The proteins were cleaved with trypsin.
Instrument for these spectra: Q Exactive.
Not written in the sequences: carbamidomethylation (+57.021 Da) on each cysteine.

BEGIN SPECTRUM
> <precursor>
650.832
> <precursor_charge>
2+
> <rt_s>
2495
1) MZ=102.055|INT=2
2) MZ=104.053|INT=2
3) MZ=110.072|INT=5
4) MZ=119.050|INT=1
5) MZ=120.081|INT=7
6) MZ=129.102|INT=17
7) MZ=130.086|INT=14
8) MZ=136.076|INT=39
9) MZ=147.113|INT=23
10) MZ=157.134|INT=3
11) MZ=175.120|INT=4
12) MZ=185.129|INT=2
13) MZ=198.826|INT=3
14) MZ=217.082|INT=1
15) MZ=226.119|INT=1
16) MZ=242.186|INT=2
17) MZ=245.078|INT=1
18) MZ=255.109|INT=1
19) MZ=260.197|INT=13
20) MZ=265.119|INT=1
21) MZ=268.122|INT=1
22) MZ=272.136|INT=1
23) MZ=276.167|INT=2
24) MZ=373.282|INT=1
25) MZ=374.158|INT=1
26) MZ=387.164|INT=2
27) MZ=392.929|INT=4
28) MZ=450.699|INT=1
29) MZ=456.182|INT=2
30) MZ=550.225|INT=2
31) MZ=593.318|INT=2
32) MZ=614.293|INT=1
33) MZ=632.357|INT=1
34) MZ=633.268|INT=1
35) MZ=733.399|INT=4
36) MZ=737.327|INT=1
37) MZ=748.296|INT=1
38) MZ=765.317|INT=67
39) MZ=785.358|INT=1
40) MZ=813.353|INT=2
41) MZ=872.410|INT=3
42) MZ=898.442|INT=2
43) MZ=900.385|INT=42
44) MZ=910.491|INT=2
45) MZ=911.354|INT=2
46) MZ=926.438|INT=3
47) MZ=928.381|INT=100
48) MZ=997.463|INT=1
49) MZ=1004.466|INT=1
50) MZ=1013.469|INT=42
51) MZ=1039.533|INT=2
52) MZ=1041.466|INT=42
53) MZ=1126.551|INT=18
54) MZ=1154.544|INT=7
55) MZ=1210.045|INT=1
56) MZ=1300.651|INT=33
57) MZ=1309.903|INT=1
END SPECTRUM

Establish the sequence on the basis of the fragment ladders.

Taking the precursor at m/z 650.832 with its charge of 2+, we get a neutral mass of 1299.649 Da.

y series | from C-terminus | start H2O + H+ (19.018):
y1 147.113: +128.095 = K
y2 260.197: +113.084 = L/I
y3 373.282: +113.085 = L/I
Between the last y ion and the whole peptide (MH+): 927.37 = residues not identified by this step

The b series is read from the N-terminus and starts from a proton (1.007):
b2 272.136: +271.129 = possibly D + R (order not shown)
b3 387.164: +115.028 = D
b4 550.225: +163.061 = Y
b6 765.317: +215.092 = possibly N + T, or Q + S (order not shown)
b7 928.381: +163.064 = Y
b8 1041.466: +113.085 = L/I
b9 1154.544: +113.078 = L/I
From the end of the b ladder to the whole peptide (MH+, less water): 128.10 = K

Sequence with mass gaps: {271.129}DY{215.092}YLLK. Each L may be isoleucine.

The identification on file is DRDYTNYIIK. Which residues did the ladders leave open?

271.129 Da is DR, whose residues add up to 271.128.
215.092 Da is TN, whose residues add up to 215.091.
Its calculated mass is 1299.646 Da, and the precursor gives 1299.649.

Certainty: 99%
Fragment ions:
mz,ion
129.102,y1-18
130.086,y1-17
136.076,immonium Y
147.113,y1
242.186,y2-18
255.109,b2-17
260.197,y2
265.119,int(YT)
272.136,b2
373.282,y3
374.158,b6-18^2
387.164,b3
456.182,b7-17^2
550.225,b4
593.318,y9^2
633.268,b5-18
737.327,a6
748.296,b6-17
765.317,b6
900.385,a7
911.354,b7-17
928.381,b7
1013.469,a8
1041.466,b8
1126.551,a9
1154.544,b9
1300.651,precursor